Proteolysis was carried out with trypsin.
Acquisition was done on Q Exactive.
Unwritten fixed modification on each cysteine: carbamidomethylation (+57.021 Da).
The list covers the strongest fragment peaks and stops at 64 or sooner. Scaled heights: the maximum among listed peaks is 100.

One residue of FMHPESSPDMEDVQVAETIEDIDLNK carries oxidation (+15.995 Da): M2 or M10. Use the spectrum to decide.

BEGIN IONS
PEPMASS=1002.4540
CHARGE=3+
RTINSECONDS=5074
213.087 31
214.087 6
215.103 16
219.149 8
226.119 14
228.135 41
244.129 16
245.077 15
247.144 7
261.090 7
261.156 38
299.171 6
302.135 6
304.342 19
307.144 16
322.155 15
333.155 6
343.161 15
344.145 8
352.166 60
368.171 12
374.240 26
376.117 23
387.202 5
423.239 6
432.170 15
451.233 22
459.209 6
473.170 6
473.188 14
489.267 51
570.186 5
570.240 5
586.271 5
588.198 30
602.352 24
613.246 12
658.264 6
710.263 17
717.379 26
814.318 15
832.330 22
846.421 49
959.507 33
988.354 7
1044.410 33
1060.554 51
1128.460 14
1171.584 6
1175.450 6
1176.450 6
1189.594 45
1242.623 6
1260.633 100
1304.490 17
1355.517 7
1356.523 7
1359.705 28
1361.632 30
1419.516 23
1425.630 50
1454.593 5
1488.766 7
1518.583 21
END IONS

ion(s): b3+ at 432.170, b7+ at 832.330 and b9+ at 1044.410 | fits: M2 | does not fit: M10. So it is M2: FM(+15.99)HPESSPDMEDVQVAETIEDIDLNK.

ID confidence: very high
Assignments:
m/z 261.156: y2+
m/z 374.240: y3+
m/z 489.267: y4+
m/z 602.352: y5+
m/z 717.379: y6+
m/z 846.421: y7+
m/z 959.507: y8+
m/z 1060.554: y9+
m/z 1189.594: y10+
m/z 1260.633: y11+
m/z 1359.705: y12+
m/z 432.170: b3+
m/z 658.264: b5+
m/z 832.330: b7+
m/z 1044.410: b9+
m/z 1175.450: b10+
m/z 1304.490: b11+
m/z 1419.516: b12+
m/z 710.263: b12++
m/z 1518.583: b13+
m/z 244.129: y2-NH3+
m/z 1171.584: y10-H2O+
m/z 1242.623: y11-H2O+
m/z 368.171: b3-CH4SO+
m/z 814.318: b7-H2O+
m/z 1355.517: b12-CH4SO+
m/z 1454.593: b13-CH4SO+
m/z 213.087: int. PD
m/z 215.103: int. DV
m/z 228.135: int. VQ
m/z 245.077: int. ED
m/z 261.090: int. ME
m/z 299.171: int. QVA
m/z 302.135: int. AET
m/z 343.161: int. DVQ
m/z 344.145: int. EDV
m/z 376.117: int. DME
m/z 459.209: int. TIED
m/z 473.170: int. PDME
m/z 473.188: int. EDID
m/z 588.198: int. PDMED
m/z 613.246: int. PESSPD
m/z 1176.450: b10+ 13C
m/z 1356.523: b12-CH4SO+ 13C